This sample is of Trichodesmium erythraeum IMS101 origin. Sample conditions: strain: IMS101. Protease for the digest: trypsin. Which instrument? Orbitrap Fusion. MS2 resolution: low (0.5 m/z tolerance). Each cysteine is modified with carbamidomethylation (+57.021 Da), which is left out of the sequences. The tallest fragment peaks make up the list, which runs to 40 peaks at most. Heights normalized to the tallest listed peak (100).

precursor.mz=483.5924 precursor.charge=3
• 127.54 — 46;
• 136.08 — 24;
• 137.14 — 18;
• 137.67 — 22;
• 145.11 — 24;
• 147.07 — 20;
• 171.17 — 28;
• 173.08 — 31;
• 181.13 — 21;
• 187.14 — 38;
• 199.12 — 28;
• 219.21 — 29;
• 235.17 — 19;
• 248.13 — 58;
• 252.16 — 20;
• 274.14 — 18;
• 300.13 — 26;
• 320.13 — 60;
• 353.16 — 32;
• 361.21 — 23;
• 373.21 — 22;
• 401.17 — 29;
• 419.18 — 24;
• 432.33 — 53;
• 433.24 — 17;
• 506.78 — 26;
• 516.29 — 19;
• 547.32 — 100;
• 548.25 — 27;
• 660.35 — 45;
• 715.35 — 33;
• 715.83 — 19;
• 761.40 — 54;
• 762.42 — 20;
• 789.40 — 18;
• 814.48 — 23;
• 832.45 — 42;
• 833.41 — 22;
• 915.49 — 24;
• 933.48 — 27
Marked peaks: 147.07 -> y1, 248.13 -> y2, 361.21 -> y3, 181.13 -> y3 2+, 432.33 -> y4, 547.32 -> y5, 274.14 -> y5 2+, 660.35 -> y6, 761.40 -> y7, 832.45 -> y8, 933.48 -> y9, 173.08 -> b2, 320.13 -> b3, 419.18 -> b4, 789.40 -> b8, 814.48 -> y8-H2O, 915.49 -> y9-H2O, 506.78 -> y10-H2O 2+, 401.17 -> b4-H2O, 145.11 -> a2, 516.29 -> b5 or y10 2+, 433.24 -> y4 M+1, 548.25 -> y5 M+1, 762.42 -> y7 M+1, 833.41 -> y8 M+1
Leading candidate: GDFVPTATIDALTK
Estimated confidence: secure, 99%
Elemental formula: C65H105N15O22
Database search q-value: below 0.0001
Source protein: Phycocyanin, beta subunit (Tery_5049, Q10UW7)
Position in protein: 16-29
Order not fixed by the main ion series: G1-D2